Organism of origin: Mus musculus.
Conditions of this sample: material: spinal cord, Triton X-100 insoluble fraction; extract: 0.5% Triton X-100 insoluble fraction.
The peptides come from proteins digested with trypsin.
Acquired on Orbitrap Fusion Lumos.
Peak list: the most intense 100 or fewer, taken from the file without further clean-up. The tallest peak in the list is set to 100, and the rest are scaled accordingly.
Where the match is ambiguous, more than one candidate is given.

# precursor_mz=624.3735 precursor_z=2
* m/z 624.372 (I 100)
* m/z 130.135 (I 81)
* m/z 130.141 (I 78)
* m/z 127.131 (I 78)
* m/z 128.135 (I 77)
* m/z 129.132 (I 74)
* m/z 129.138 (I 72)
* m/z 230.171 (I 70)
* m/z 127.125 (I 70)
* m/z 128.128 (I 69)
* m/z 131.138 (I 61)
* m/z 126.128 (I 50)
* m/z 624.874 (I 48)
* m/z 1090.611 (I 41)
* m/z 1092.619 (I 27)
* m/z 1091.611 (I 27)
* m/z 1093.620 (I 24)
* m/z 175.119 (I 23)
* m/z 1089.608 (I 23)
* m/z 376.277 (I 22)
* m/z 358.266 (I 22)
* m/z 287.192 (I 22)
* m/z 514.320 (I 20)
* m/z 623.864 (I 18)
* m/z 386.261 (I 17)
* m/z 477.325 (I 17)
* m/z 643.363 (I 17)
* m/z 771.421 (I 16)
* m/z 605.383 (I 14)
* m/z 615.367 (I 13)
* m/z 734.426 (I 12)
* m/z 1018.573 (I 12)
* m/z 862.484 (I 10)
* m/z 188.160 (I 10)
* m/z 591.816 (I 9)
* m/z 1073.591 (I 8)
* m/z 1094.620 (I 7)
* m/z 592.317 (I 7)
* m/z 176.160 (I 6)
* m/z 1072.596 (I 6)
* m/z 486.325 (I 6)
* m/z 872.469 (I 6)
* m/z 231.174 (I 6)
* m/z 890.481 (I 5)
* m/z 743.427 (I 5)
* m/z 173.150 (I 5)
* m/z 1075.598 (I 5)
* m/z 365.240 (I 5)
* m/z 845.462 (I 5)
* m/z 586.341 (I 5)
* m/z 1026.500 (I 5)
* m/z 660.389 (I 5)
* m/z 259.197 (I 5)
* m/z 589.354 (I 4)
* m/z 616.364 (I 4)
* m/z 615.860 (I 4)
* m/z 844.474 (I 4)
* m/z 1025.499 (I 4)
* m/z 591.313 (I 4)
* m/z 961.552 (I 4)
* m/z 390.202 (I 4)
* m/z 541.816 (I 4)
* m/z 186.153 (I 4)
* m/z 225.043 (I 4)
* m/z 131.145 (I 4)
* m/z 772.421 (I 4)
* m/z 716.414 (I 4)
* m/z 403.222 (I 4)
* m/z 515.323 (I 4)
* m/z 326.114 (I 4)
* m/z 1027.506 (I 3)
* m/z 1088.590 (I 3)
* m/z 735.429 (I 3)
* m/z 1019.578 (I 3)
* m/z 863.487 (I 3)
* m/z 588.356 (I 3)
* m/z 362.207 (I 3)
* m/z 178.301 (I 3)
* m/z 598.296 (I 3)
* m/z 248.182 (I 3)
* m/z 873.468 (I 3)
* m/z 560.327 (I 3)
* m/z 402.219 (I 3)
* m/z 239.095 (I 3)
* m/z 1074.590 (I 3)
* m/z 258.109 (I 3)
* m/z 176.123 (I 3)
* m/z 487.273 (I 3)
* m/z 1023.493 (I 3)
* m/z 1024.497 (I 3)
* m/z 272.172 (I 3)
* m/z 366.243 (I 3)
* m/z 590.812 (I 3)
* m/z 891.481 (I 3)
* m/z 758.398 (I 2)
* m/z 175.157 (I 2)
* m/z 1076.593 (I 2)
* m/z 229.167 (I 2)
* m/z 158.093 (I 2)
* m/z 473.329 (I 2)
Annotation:
376.277 y1 +K[TMT6plex]
477.325 y2 +T
605.383 y3 +Q
734.426 y4 +E
862.484 y5 +Q
961.552 y6 +V
287.192 b1 +[TMT6plex]-G
386.261 b2 +V
514.320 b3 +Q
643.363 b4 +E
771.421 b5 +Q
872.469 b6 +T
588.356 y3-NH3
716.414 y4-H2O
844.474 y5-H2O
845.462 y5-NH3
259.197 a1
358.266 a2
486.325 a3
743.427 a5
615.367 prec-H2O(2+)
615.860 prec-NH3(2+)
624.372 prec(2+)
230.171 intact tag
126.128 tag reporter
127.125 tag reporter
127.131 tag reporter
128.128 tag reporter
128.135 tag reporter
129.132 tag reporter
129.138 tag reporter
130.135 tag reporter
130.141 tag reporter
131.138 tag reporter
131.145 tag reporter
231.174 intact tag iso1
515.323 b3 iso1
616.364 prec-NH3(2+) iso1
624.874 prec(2+) iso1
735.429 y4 iso1
772.421 b5 iso1
863.487 y5 iso1
873.468 b6 iso1
Hits:
* [TMT6plex]-GVQEQTK[TMT6plex] (very high, 99%)
Mods: a TMT 6/10/11-plex tag on the N-terminus and a TMT 6/10/11-plex tag on K7; Elemental formula: C48[13C]8H96N12[15N]2O17; Calculated monoisotopic mass: 1246.7287 Da; Precursor mass error: +3.0 ppm; Share of listed intensity explained: 76%; Cleavages seen: 6 of 6; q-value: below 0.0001; From protein: NEDD4-like E3 ubiquitin-protein ligase WWP1 (Wwp1, Q8BZZ3); Precursor neutral mass: 1246.732 Da; Order not fixed by the main ion series: none